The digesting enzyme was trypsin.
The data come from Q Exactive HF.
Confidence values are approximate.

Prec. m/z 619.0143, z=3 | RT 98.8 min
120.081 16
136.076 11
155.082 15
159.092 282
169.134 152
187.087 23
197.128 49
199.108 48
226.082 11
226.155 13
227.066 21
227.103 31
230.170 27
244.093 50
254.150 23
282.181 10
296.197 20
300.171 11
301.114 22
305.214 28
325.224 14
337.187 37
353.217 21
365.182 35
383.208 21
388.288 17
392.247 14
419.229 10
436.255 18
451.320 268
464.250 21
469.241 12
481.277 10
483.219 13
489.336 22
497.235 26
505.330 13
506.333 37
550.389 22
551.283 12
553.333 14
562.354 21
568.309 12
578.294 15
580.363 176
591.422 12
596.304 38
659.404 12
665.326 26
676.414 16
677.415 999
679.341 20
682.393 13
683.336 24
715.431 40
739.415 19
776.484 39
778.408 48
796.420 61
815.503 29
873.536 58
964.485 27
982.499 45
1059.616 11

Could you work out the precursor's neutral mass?
Applying (m/z − 1.00728) × 3 yields 1854.021 Da.

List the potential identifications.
{"DQGPVVSLWPVPEK[TMTpro]": "99%"}

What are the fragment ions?
451.32 y1, 580.36 y2, 677.42 y3, 776.48 y4, 873.54 y5, 1059.62 y6, 244.09 b2, 301.11 b3, 497.24 b5, 596.30 b6, 683.34 b7, 796.42 b8, 982.50 b9, 562.35 y2-H2O, 659.40 y3-H2O, 226.08 b2-H2O, 227.07 b2-NH3, 578.29 b6-H2O, 665.33 b7-H2O, 778.41 b8-H2O, 964.49 b9-H2O, 469.24 a5, 568.31 a6, 155.08 internal-GP, 169.13 internal-PV-CO, 197.13 internal-PV, 199.11 internal-PE-CO, 227.10 internal-PE, 254.15 internal-GPV, 296.20 internal-PVV, 300.17 internal-LW, 353.22 internal-GPVV, 383.21 internal-WPV, 682.39 internal-PVVSLW, 159.09 Imm-W, 305.21 cleaved tag

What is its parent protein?
Glycerophosphocholine cholinephosphodiesterase ENPP6 (Enpp6, B0BND0), residues 269 to 282.